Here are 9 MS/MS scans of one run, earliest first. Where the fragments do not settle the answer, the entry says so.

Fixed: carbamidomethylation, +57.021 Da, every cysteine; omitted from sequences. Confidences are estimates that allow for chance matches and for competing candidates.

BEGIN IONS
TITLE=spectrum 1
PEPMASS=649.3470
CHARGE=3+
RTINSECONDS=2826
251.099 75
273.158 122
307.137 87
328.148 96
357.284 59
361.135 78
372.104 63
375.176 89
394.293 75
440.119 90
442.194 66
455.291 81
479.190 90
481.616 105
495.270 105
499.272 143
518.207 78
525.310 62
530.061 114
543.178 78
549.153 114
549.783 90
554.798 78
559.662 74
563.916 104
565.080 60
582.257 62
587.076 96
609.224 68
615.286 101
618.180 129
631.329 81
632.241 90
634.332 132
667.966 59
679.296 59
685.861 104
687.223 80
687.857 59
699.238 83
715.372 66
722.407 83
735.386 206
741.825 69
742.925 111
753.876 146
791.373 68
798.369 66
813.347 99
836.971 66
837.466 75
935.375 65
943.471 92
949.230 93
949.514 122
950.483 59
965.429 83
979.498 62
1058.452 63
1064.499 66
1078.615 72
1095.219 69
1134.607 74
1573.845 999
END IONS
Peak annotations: 634.332 [y5], 735.386 [y6], 949.514 [y8], 1134.607 [y10], 1573.845 [y14], 836.971 [y15^2], 715.372 [b7], 549.783 [b11^2], 685.861 [y12-17^2], 442.194 [b5-18], 979.498 [b10-18], 837.466 [y15^2+i]
Candidates, best first:
- GSEVSVRPGQTITLSCVR: 0.90
PTMs: only the fixed ones | Molecular formula: C80H140N26O28S | Bond coverage: 8 of 17 | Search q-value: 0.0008 | Order not fixed by the main ion series: G1-E3, S5-R7, G9-Q10, L14-R18

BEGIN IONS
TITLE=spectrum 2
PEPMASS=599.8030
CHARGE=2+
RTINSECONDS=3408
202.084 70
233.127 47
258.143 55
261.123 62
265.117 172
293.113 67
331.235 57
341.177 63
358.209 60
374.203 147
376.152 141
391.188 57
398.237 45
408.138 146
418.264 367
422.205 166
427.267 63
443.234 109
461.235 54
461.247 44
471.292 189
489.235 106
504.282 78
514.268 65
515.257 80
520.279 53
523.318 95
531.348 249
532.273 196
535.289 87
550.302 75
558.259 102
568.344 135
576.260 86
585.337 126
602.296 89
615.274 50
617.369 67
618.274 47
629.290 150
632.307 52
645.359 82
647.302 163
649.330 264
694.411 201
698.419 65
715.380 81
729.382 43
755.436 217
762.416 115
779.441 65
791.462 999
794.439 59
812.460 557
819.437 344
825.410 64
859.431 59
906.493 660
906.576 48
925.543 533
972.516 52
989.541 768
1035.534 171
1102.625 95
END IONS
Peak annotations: 331.235 [y3], 418.264 [y4], 531.348 [y5], 694.411 [y6], 791.462 [y7], 906.493 [y8], 1035.534 [y9], 293.113 [b2], 408.138 [b3], 265.117 [a2], 374.203 [internal-PYL], 376.152 [internal-DPY], 461.235 [internal-PYLS], 489.235 [internal-DPYL], 532.273 [internal-PYLSA], 645.359 [internal-PYLSAL]
Candidates, best first:
- YEDPYLSALK: 0.99
PTMs: none | Molecular formula: C56H83N11O18 | Bond coverage: 7 of 9 | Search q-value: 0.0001 | Order not fixed by the main ion series: A8-K10

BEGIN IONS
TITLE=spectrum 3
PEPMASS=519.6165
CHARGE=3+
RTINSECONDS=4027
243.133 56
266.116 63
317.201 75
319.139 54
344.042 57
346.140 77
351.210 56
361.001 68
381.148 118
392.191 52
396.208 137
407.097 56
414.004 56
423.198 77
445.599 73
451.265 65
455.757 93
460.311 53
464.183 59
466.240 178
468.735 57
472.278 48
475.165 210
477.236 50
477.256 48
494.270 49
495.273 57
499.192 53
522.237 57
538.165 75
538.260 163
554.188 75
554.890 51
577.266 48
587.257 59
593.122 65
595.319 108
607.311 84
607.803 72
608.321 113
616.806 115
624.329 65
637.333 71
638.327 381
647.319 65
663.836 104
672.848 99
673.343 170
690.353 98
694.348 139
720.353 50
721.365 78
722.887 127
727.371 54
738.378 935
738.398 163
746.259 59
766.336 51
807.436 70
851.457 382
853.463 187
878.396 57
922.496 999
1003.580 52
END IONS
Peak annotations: 538.260 [y4], 637.333 [y5], 738.378 [y6], 851.457 [y7], 922.496 [y8], 672.848 [y12^2], 663.836 [y12-18^2], 381.148 [internal-DGHA], 423.198 [internal-IDGH]
Candidates, best first:
- LVIDGHAITVFSER: 0.90
PTMs: none | Molecular formula: C70H113N19O21 | Bond coverage: 6 of 13 | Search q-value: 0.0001 | Order not fixed by the main ion series: L1-V2, I3-H6, F11-R14

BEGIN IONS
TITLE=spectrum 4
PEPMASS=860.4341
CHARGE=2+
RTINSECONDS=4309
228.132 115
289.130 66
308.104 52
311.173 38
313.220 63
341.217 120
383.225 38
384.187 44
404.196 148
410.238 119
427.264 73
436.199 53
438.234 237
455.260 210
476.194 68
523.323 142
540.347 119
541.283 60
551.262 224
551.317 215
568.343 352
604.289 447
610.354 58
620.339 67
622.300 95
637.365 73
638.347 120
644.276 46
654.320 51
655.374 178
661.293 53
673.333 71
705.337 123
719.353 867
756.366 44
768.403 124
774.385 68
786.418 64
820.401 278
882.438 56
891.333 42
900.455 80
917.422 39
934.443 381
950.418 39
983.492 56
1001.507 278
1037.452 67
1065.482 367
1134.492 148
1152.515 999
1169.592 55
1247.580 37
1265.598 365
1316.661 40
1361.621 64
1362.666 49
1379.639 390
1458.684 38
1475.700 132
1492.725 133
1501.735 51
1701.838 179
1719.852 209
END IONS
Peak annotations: 404.196 [y3], 551.262 [y4], 622.300 [y5], 719.353 [y6], 820.401 [y7], 934.443 [y8], 1065.482 [y9], 1152.515 [y10], 1265.598 [y11], 1379.639 [y12], 1492.725 [y13], 228.132 [b3], 341.217 [b4], 455.260 [b5], 568.343 [b6], 655.374 [b7], 786.418 [b8], 900.455 [b9], 1001.507 [b10], 1169.592 [b12], 1316.661 [b13], 917.422 [y8-17], 1247.580 [y11-18], 1361.621 [y12-18], 1475.700 [y13-17], 438.234 [b5-17], 551.317 [b6-17], 637.365 [b7-18], 638.347 [b7-17], 768.403 [b8-18], 983.492 [b10-18], 1458.684 [b14-18], 313.220 [a4], 427.264 [a5], 540.347 [a6], 1719.852 [parent], 289.130 [internal-CK], 308.104 [internal-FC], 384.187 [internal-NTPA], 436.199 [internal-FCK], 476.194 [internal-PAFC], 604.289 [internal-PAFCK]
Candidates, best first:
- AGVINLSMNTPAFCKP: 0.99
PTMs: only the fixed ones | Molecular formula: C75H122N20O22S2 | Bond coverage: 11 of 15 | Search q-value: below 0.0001 | Order not fixed by the main ion series: A1-V3, C14-P16

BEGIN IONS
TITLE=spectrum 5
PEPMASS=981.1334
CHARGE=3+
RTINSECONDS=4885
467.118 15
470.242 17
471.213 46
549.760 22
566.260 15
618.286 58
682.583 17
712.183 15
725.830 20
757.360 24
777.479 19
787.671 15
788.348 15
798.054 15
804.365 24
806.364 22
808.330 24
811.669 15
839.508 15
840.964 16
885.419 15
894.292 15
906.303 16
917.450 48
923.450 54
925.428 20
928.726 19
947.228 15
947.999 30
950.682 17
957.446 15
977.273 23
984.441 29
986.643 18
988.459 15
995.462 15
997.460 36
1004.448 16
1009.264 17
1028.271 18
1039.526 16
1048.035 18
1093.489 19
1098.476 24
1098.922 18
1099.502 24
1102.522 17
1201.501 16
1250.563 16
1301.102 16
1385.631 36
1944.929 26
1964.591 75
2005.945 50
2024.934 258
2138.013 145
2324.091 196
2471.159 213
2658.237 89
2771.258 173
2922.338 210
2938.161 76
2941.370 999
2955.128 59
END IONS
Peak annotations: 997.460 [y8], 549.760 [y9^2], 984.441 [y16^2], 2024.934 [y17], 2138.013 [y18], 2324.091 [y19], 2471.159 [y20], 2771.258 [y23], 471.213 [b5], 618.286 [b6], 804.365 [b7], 917.450 [b8], 1944.929 [b17], 1004.448 [y17-17^2], 957.446 [b9-17], 2941.370 [parent]
Candidates, best first:
- VANGEFWLGNDNLHYLTSQDDYTLR: 0.90
PTMs: none | Molecular formula: C131H189N35O43 | Bond coverage: 8 of 24 | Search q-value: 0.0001 | Order not fixed by the main ion series: V1-A2, N3-E5, N10-L16, S18-R25

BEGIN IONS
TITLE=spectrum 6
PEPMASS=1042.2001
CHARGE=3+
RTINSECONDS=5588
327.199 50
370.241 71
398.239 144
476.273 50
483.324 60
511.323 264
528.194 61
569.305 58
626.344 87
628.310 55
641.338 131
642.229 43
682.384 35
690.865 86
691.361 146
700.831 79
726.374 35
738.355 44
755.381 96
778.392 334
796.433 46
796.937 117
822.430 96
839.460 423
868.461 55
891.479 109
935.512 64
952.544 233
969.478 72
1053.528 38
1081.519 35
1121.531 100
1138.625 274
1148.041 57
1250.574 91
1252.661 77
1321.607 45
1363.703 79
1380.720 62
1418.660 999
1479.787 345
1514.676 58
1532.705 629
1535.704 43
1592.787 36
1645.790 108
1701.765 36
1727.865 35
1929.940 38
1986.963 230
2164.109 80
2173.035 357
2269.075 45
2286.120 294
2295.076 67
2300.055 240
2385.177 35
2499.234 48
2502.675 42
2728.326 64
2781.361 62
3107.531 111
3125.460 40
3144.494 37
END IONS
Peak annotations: 476.273 [y4], 691.361 [y6], 778.392 [y7], 891.479 [y8], 1121.531 [y10], 1250.574 [y11], 1321.607 [y12], 1418.660 [y13], 1532.705 [y14], 1645.790 [y15], 1929.940 [y18], 1986.963 [y19], 2173.035 [y20], 2286.120 [y21], 2385.177 [y22], 2499.234 [y23], 327.199 [b4], 398.239 [b5], 511.323 [b6], 626.344 [b7], 839.460 [b9], 952.544 [b10], 1138.625 [b11], 1252.661 [b13], 1380.720 [b14], 1479.787 [b15], 700.831 [y13-18^2], 2269.075 [y21-17], 2781.361 [y26-17], 822.430 [b9-17], 935.512 [b10-17], 1363.703 [b14-17], 483.324 [a6], 528.194 [internal-PAEDD]
Candidates, best first:
- GGIVAIDNVLWGGQVINPAEDDISSQTIDK: 0.99
PTMs: none | Molecular formula: C136H218N36O48 | Bond coverage: 21 of 29 | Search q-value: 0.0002 | Order not fixed by the main ion series: G1-V4, S25-Q26, T27-K30

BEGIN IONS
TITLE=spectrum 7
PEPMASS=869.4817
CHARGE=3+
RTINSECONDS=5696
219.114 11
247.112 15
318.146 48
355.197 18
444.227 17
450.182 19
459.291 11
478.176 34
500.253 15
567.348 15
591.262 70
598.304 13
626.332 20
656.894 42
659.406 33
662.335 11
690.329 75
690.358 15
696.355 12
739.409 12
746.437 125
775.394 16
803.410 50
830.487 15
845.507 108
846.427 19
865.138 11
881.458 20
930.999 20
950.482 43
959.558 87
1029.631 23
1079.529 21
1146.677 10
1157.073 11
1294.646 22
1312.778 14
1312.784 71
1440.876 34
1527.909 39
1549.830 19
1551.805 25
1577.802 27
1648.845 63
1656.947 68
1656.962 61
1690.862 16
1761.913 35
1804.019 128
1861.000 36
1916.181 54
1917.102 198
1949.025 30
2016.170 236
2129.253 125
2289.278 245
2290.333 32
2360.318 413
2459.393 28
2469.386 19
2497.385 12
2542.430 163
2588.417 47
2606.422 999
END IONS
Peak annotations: 459.291 [y5], 659.406 [y7], 746.437 [y8], 845.507 [y9], 1029.631 [y11], 1312.784 [y14], 656.894 [y14^2], 1440.876 [y15], 1527.909 [y16], 1656.947 [y17], 1804.019 [y18], 1917.102 [y19], 2016.170 [y20], 2129.253 [y21], 2289.278 [y22], 2360.318 [y23], 2459.393 [y24], 247.112 [b2], 318.146 [b3], 478.176 [b4], 591.262 [b5], 690.329 [b6], 803.410 [b7], 950.482 [b8], 1079.529 [b9], 1294.646 [b11], 696.355 [b12^2], 1577.802 [b14], 1648.845 [b15], 1761.913 [b16], 881.458 [b16^2], 1861.000 [b17], 930.999 [b17^2], 626.332 [b6-64], 219.114 [a2], 450.182 [a4], 662.335 [a6], 2606.422 [parent], 355.197 [internal-PSVA], 444.227 [internal-VACI], 567.348 [internal-PSVALV]
Candidates, best first:
- M[+15.9949]VACIVLFESKPSVALVSSLAGALK: 0.99
PTMs: oxidation on M1 | Molecular formula: C117H200N28O34S2 | Bond coverage: 18 of 24 | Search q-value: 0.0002 | Order not fixed by the main ion series: S13-V14, S19-L20, A21-K25

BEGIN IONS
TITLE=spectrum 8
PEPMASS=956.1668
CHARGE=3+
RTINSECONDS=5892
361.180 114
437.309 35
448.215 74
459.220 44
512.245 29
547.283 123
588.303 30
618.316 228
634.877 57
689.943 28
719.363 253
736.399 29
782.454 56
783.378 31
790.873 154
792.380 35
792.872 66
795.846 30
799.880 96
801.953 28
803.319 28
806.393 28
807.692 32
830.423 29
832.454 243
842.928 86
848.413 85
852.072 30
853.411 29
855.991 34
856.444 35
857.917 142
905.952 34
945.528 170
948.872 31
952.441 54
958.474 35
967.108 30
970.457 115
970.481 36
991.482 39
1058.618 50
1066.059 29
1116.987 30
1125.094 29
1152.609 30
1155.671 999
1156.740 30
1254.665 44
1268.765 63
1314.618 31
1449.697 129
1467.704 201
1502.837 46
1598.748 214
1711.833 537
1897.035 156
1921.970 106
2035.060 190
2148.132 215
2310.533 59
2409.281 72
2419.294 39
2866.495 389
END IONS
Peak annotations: 361.180 [y3], 448.215 [y4], 547.283 [y5], 618.316 [y6], 719.363 [y7], 832.454 [y8], 945.528 [y9], 1058.618 [y10], 1155.671 [y11], 1268.765 [y12], 634.877 [y12^2], 1897.035 [y18], 459.220 [b4], 970.457 [b9], 1467.704 [b14], 1598.748 [b15], 799.880 [b15^2], 1711.833 [b16], 1921.970 [b18], 2035.060 [b19], 2148.132 [b20], 1125.094 [b21^2], 2419.294 [b23], 952.441 [b9-18], 1449.697 [b14-18], 790.873 [b15-18^2], 1066.059 [b20-17^2], 2866.495 [parent], 437.309 [internal-LPLL], 512.245 [internal-PPPGY]
Candidates, best first:
- NSEKPPPGYPGLETMLPLLLTAVSEGR: 0.99
PTMs: none | Molecular formula: C128H208N32O40S | Bond coverage: 13 of 26 | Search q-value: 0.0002 | Order not fixed by the main ion series: N1-K4, P5-Y9, P10-T14, E25-R27

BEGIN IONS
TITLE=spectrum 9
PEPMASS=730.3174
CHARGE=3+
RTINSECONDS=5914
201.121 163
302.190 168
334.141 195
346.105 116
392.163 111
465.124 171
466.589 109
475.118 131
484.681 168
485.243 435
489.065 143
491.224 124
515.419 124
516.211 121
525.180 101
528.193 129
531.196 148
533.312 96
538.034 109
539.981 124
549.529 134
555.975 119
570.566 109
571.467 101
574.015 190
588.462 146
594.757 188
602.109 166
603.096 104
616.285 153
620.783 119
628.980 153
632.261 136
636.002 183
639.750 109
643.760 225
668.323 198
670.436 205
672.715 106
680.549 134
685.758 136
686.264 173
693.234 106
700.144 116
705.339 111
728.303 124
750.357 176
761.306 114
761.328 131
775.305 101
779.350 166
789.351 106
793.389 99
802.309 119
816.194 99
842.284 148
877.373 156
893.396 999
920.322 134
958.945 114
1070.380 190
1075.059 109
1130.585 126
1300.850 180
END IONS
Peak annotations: 485.243 [y3], 616.285 [y4], 779.350 [y5], 893.396 [y6], 693.234 [b6], 1070.380 [b9], 528.193 [b5-18], 728.303 [b7-64], 201.121 [a2], 392.163 [internal-MM[+15.9949]L], 465.124 [internal-DSDM[+15.9949]], 525.180 [internal-M[+15.9949]VMM[+15.9949]]
Candidates, best first:
- DLDSDM[+15.9949]VMM[+15.9949]LINYMYFR: 0.45
- DLDSDM[+15.9949]VM[+15.9949]MLINYMYFR: 0.40
The site of the modification is ambiguous.

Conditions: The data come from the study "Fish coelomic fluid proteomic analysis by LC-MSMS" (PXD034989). The peptides result from digestion with trypsin. Mass spectrometer used: timsTOF Pro.